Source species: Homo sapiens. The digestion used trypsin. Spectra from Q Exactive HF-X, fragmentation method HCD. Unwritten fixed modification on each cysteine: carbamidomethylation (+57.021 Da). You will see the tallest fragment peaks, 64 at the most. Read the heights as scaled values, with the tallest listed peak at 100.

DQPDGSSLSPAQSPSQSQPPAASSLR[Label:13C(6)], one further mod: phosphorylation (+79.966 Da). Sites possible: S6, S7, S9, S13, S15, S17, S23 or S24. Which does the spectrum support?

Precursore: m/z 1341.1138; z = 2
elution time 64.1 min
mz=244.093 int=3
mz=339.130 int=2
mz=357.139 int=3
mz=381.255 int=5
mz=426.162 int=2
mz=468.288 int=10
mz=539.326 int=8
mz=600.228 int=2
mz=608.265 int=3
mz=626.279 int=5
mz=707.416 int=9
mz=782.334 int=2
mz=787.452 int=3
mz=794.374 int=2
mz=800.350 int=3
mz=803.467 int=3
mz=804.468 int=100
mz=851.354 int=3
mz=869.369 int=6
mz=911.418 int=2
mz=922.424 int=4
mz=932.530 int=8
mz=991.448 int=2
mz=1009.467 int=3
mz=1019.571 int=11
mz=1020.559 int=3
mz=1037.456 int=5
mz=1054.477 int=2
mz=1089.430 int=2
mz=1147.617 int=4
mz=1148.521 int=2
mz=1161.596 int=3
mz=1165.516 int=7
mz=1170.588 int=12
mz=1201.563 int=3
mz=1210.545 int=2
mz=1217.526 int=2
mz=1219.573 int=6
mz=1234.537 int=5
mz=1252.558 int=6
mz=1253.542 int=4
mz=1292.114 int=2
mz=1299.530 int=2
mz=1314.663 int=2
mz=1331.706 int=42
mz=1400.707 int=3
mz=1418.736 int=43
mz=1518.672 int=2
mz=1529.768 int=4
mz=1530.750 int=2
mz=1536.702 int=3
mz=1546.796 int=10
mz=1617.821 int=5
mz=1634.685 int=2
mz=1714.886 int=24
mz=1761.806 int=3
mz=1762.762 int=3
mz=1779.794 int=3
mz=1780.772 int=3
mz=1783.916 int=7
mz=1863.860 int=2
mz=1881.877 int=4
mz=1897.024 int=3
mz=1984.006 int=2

It sits on S9: DQPDGSSLS[Phospho]PAQSPSQSQPPAASSLR[Label:13C(6)]. b8 at 800.350 and y18 at 1881.877 will fit S9 but will not fit S7. Ion evidence (b6 at 600.228, b8 at 800.350 and y18 at 1881.877) fits S9, not S6. S9, not S13, is consistent with y14 at 1418.736, y15 at 1546.796 and y17 at 1714.886.

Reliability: near certain
Fragment ions: 244.093: b2, 357.139: PDGS internal, 381.255: y3, 468.288: y4, 539.326: y5, 600.228: b6, 707.416: y7, 782.334: b8-H2O, 800.350: b8, 804.468: y8, 869.369: b9-H3PO4, 932.530: y9, 1019.571: y10, 1037.456: b11-H3PO4, 1147.617: y11, 1165.516: b12-H3PO4, 1170.588: y24-H3PO4(2+), 1219.573: y24(2+), 1252.558: b13-H3PO4, 1292.114: prec-H3PO4(2+), 1331.706: y13, 1418.736: y14, 1529.768: y15-NH3, 1546.796: y15, 1617.821: y16, 1714.886: y17, 1779.794: b18-H3PO4, 1783.916: y18-H3PO4, 1863.860: y18-H2O, 1881.877: y18, 1984.006: y20-H3PO4